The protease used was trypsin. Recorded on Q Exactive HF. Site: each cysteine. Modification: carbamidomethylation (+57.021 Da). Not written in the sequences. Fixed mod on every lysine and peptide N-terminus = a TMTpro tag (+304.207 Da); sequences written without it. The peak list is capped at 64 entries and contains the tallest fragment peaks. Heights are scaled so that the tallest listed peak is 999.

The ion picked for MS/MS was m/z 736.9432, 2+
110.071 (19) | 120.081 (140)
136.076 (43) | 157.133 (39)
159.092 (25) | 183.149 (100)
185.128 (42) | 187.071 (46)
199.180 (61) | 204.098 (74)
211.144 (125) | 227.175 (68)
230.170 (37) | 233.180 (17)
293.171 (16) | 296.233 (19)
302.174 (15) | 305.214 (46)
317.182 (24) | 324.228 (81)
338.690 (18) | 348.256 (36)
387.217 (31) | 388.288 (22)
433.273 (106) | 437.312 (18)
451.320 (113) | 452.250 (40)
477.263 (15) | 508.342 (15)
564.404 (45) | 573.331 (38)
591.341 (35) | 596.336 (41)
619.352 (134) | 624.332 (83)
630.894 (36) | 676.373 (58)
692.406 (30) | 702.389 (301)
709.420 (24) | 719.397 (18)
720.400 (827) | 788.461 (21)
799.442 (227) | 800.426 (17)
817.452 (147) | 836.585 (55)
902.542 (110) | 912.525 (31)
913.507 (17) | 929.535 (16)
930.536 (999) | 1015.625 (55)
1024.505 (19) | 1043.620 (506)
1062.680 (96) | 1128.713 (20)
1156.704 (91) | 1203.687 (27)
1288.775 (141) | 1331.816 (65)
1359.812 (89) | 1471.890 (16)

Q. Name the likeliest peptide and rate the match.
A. QWTPLIILAN - near certain, 99%

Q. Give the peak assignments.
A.
internal LA-CO: 157.13
imm. W: 159.09
internal PL-CO: 183.15
internal LA: 185.13
y2-NH3+: 187.07
internal LI-CO: 199.18
y2+: 204.10
internal PL: 211.14
internal LI: 227.18
intact tag: 305.21
y3+: 317.18
internal PLI: 324.23
b1+: 433.27
internal PLII: 437.31
b2+: 619.35
a3+: 692.41
b3-H2O+: 702.39
b3+: 720.40
b4-H2O+: 799.44
b4-NH3+: 800.43
b4+: 817.45
a5+: 902.54
b5-H2O+: 912.53
b5-NH3+: 913.51
b5+: 930.54
a6+: 1015.63
b6+: 1043.62
a7+: 1128.71
b7+: 1156.70